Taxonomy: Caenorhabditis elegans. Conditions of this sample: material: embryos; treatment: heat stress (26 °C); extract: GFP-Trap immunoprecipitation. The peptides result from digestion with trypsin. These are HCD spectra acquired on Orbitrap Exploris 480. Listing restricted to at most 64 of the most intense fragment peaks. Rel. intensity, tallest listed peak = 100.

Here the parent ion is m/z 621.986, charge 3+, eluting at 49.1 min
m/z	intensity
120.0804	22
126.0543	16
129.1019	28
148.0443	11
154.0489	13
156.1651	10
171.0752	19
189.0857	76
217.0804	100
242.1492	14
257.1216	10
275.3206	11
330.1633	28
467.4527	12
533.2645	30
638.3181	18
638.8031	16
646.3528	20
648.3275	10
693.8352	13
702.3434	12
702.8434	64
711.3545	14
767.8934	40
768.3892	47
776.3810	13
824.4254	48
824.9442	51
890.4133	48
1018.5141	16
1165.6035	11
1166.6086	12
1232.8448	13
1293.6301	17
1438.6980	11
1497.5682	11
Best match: SELLQQFKDELEQTR [99%]
Mods: none
Formula: C80H130N22O29
Explained intensity: 73%
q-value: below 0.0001
Protein's organism: Caenorhabditis elegans
Measured neutral mass: 1862.936 Da
Peak labels:
* 533.26 = y4
* 646.35 = y5
* 890.41 = y7
* 1018.51 = y8
* 1165.60 = y9
* 1293.63 = y10
* 711.35 = y11(2+)
* 767.89 = y12(2+)
* 824.43 = y13(2+)
* 217.08 = b2
* 330.16 = b3
* 638.32 = y10-H2O(2+)
* 638.80 = y10-NH3(2+)
* 702.34 = y11-H2O(2+)
* 702.84 = y11-NH3(2+)
* 189.09 = a2
* 242.15 = int(LQ)
* 257.12 = int(QQ)
* 120.08 = imm F
* 768.39 = y12(2+) M+1
* 1166.61 = y9 M+1